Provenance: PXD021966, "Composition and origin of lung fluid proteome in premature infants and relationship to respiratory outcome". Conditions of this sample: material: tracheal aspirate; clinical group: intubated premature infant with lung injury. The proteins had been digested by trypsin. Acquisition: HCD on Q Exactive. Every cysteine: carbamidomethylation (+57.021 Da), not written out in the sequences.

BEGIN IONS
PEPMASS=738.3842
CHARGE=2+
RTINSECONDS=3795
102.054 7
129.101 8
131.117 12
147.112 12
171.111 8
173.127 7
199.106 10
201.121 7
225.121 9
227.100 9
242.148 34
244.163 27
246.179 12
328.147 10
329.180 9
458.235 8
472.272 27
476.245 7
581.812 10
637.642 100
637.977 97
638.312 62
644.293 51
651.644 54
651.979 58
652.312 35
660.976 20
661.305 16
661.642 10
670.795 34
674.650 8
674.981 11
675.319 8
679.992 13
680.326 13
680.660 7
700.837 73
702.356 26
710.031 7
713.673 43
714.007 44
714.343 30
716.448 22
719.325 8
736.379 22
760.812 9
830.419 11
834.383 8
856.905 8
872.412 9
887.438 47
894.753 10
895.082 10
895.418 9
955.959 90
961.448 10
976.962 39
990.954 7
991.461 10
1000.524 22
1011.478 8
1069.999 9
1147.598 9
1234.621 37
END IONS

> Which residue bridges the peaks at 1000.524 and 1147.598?
Gap of 147.074 observed, consistent with residue mass 147.068 for phenylalanine (F).

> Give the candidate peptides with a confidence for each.
IQSFLGGAPTEDLK
Confidence: almost certain

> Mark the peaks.
102.05 immonium E, 129.10 y1-H2O, 147.11 y1, 225.12 b2-NH3, 242.15 b2, 329.18 b3, 458.24 b4-H2O, 476.25 b4, 702.36 y6, 830.42 y8, 887.44 y9, 1000.52 y10, 1147.60 y11, 1234.62 y12

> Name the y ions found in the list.
y1, y6, y8, y9, y10, y11 and y12.

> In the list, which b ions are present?
b2, b3 and b4.

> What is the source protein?
Mesothelin (MSLN, Q13421), residues 504 to 517.

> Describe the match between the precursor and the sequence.
The expected m/z is 738.3907, making the error -8.7 ppm.